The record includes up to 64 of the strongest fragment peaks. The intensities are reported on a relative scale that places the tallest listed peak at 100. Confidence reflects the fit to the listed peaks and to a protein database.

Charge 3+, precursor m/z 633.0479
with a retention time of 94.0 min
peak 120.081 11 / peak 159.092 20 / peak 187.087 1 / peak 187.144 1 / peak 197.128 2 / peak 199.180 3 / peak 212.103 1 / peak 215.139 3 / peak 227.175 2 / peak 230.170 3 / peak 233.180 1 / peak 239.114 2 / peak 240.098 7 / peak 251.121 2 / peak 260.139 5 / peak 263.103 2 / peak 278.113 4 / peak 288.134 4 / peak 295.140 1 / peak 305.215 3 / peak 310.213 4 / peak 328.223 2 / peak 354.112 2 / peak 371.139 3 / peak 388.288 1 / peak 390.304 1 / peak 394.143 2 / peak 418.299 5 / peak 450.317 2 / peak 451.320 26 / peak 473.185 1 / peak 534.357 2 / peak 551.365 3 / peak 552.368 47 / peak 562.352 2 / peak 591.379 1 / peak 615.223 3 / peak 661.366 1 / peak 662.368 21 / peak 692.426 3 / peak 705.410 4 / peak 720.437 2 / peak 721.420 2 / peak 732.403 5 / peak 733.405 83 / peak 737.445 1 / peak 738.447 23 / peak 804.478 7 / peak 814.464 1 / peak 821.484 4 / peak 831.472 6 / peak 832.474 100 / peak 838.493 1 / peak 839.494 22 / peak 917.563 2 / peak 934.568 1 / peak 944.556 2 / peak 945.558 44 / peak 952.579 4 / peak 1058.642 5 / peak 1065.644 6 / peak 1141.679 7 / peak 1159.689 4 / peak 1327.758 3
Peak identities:
ion	m/z
b5	832.474
b4	733.405
y2	552.368
b6	945.558
y1	451.320
y3	738.447
y4	839.494
b3	662.368
W immonium	159.092
b8-H2O	1141.679
a5	804.478
TW-CO internal	260.139
b1	418.299
b7	1058.642
y4-H2O	821.484
y5	952.579
a4	705.410
b8	1159.689
LIT-H2O internal	310.213
TW internal	288.134
b9-H2O	1327.758
IT internal	215.139
LI-CO internal	199.180
cleaved tag	305.215
y2-H2O	534.357
y3-NH3	721.420
a6	917.563
LIT internal	328.223
y3-H2O	720.437
LI internal	227.175
IT-H2O internal	197.128
IT-CO internal	187.144
y5-H2O	934.568
b5-H2O	814.464
a1	390.304
Top hit: [TMTpro]-IDEAVLITWTK[TMTpro] - 0.99
Monoisotopic mass: 1896.1217 Da | Explained intensity: 85% | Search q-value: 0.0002 | Taxon: Rattus norvegicus

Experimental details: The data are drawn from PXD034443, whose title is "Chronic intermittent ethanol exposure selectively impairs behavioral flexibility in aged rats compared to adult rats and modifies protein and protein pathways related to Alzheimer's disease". The sample was taken from Rattus norvegicus. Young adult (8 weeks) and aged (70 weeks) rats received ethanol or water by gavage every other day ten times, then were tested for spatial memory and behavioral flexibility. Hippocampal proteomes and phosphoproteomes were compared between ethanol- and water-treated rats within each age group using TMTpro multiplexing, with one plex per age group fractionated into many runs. Conditions of this sample: material: hippocampus; time: young adult (8 weeks old at start); tmt mix: ethanol gavage and water gavage rats; fraction: 10. The proteins had been digested by trypsin. The spectra were recorded on Q Exactive HF.